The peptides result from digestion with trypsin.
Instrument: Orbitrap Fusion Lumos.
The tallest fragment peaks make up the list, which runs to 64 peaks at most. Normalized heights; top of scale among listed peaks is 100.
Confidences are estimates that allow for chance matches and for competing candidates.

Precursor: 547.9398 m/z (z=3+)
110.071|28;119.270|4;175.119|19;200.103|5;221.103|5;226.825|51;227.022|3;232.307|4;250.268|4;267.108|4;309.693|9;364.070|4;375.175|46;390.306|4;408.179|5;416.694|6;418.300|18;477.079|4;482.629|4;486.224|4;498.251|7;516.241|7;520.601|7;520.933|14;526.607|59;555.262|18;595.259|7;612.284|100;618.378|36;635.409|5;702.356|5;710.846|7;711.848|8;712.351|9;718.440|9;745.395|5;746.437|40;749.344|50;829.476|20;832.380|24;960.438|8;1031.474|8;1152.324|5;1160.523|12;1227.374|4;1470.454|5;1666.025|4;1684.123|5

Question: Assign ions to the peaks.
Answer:
175.119	y_1
555.262	y_5
612.284	y_6
749.344	y_7
375.175	y_7^2+
418.300	b_1
618.378	b_3
746.437	b_4
595.259	y_6-NH3
832.380	y_8-CH4SO
960.438	y_9-CH4SO
1031.474	y_10-CH4SO
1160.523	y_11-CH4SO
829.476	b_5-CH4SO
390.306	a_1
718.440	a_4
526.607	precursor-CH4SO^3+
200.103	internal AQ
267.108	internal HE
110.071	imm(H)

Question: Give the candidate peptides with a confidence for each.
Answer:
1. [TMTpro]-IEAQM[Oxidation]HGGGHER (prob. 99%)

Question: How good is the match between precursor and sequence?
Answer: Compared with the calculated m/z (547.9411), the error amounts to -2.3 ppm.

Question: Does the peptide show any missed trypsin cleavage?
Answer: No missed cleavages.

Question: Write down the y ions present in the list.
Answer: y1, y5, y6 and y7.